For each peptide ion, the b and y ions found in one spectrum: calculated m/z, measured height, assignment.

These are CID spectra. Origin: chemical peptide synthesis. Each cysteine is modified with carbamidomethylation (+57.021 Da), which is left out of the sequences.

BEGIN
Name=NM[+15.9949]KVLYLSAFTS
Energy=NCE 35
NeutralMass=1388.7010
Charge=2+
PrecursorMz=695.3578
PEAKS
207.098;0.05 "y2+"
262.086;0.08 "b2+"
354.166;0.11 "y3+"
383.202;0.02 "b6++"
390.181;0.10 "b3+"
425.203;0.07 "y4+"
483.260;0.06 "b8++"
489.249;0.18 "b4+"
512.235;0.36 "y5+"
518.778;0.22 "b9++"
564.819;0.16 "y10++"
592.313;0.45 "b10++"
602.333;0.61 "b5+"
625.319;0.42 "y6+"
638.336;0.45 "y11++"
642.836;0.69 "b11++"
765.396;0.49 "b6+"
788.383;0.51 "y7+"
878.480;1.00 "b7+"
901.467;0.16 "y8+"
965.512;0.29 "b8+"
1000.535;0.14 "y9+"
1036.550;0.33 "b9+"
1128.630;0.14 "y10+"
1183.618;0.31 "b10+"
1275.665;0.02 "y11+"
END

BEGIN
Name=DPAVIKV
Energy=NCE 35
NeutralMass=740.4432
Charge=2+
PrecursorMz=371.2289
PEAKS
118.086;0.13 "y1+"
213.087;0.28 "b2+"
246.181;0.18 "y2+"
265.189;0.06 "y5++"
284.124;0.65 "b3+"
312.689;0.42 "b6++"
313.715;0.33 "y6++"
359.265;1.00 "y3+"
383.193;0.59 "b4+"
458.334;0.51 "y4+"
496.277;0.38 "b5+"
529.371;0.66 "y5+"
624.372;0.33 "b6+"
END

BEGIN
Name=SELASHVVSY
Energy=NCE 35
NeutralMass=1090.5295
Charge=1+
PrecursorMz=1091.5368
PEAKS
604.309;0.06 "y5+"
625.294;0.22 "b6+"
691.341;0.06 "y6+"
724.362;1.00 "b7+"
762.378;0.03 "y7+"
823.431;0.91 "b8+"
875.462;0.08 "y8+"
910.463;0.35 "b9+"
END

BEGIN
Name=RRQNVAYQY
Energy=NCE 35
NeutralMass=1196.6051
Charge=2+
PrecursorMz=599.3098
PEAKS
182.081;0.07 "y1+"
278.159;0.13 "b4++"
310.140;0.21 "y2+"
313.210;0.23 "b2+"
327.693;0.10 "b5++"
363.212;0.25 "b6++"
441.268;0.08 "b3+"
444.744;0.61 "b7++"
473.203;0.13 "y3+"
508.773;1.00 "b8++"
521.259;0.06 "y8++"
544.240;0.04 "y4+"
555.311;0.14 "b4+"
643.309;0.05 "y5+"
654.379;0.05 "b5+"
725.417;0.06 "b6+"
757.352;0.02 "y6+"
885.410;0.07 "y7+"
888.480;0.12 "b7+"
1041.511;0.06 "y8+"
END

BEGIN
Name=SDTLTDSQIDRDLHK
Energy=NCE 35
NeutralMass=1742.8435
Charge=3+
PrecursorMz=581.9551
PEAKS
203.066;0.08 "b2+"
304.114;0.08 "b3+"
397.256;0.02 "y3+"
417.198;0.04 "b4+"
518.246;0.02 "b5+"
556.296;0.15 "y9++"
613.810;0.19 "y10++"
664.334;0.70 "y11++"
720.876;0.32 "y12++"
771.400;1.00 "y13++"
799.376;0.04 "b14++"
828.913;0.04 "y14++"
END

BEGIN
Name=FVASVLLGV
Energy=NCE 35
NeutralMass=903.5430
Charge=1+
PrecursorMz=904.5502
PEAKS
318.181;0.04 "b3+"
405.213;0.02 "b4+"
500.344;0.11 "y5+"
504.282;0.08 "b5+"
587.376;0.07 "y6+"
617.366;0.25 "b6+"
658.413;0.07 "y7+"
730.450;1.00 "b7+"
757.482;0.04 "y8+"
787.471;0.99 "b8+"
END

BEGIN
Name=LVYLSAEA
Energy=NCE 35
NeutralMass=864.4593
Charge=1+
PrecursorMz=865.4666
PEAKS
376.223;0.05 "b3+"
489.307;0.09 "b4+"
490.251;0.06 "y5+"
576.339;0.10 "b5+"
647.376;0.40 "b6+"
653.314;0.18 "y6+"
776.419;1.00 "b7+"
END

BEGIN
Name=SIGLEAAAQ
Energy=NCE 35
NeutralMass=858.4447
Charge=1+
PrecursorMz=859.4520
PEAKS
360.188;0.09 "y4+"
371.229;0.05 "b4+"
489.230;0.07 "y5+"
500.271;0.04 "b5+"
571.309;0.13 "b6+"
602.314;0.04 "y6+"
642.346;0.49 "b7+"
659.336;0.24 "y7+"
713.383;1.00 "b8+"
772.420;0.02 "y8+"
END